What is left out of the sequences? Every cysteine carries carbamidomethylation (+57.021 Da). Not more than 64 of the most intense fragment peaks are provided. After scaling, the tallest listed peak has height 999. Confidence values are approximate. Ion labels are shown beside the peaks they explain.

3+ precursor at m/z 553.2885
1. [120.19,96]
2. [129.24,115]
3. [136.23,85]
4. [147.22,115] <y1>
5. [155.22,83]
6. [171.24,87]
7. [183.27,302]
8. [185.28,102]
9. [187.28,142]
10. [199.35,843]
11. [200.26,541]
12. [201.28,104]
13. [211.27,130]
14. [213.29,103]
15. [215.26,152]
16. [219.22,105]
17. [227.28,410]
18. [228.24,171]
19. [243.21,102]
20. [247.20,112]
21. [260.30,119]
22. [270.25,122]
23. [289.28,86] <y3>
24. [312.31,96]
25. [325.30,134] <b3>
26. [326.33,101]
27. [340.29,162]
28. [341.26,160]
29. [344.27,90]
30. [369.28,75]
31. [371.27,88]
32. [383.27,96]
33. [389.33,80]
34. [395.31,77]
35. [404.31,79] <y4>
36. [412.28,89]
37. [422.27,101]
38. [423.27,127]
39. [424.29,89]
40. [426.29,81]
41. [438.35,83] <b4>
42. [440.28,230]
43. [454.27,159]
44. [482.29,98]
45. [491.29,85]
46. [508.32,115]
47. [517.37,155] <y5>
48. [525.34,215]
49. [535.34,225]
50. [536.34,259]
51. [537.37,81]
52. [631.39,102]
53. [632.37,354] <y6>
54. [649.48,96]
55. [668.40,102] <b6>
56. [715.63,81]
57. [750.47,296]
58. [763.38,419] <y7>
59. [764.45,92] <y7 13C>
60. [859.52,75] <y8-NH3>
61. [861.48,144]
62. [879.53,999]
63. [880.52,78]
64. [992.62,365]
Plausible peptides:
  NLPIETNIMDLDAAK (confidence 99%)
Modifications: none | Calculated mass: 1656.8393 Da | Intensity explained: 16% | Bond coverage: 9 of 14 | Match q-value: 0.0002 | Order not fixed by the main ion series: N1-P3, E5-T6, N7-I8

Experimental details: Species: Salmonella phage SPN3US. Experimental condition: material: cells; medium: M9CA medium with glucose. The digestion used trypsin. Spectrometer: Orbitrap Fusion Lumos. MS2 resolution: low (0.5 m/z tolerance).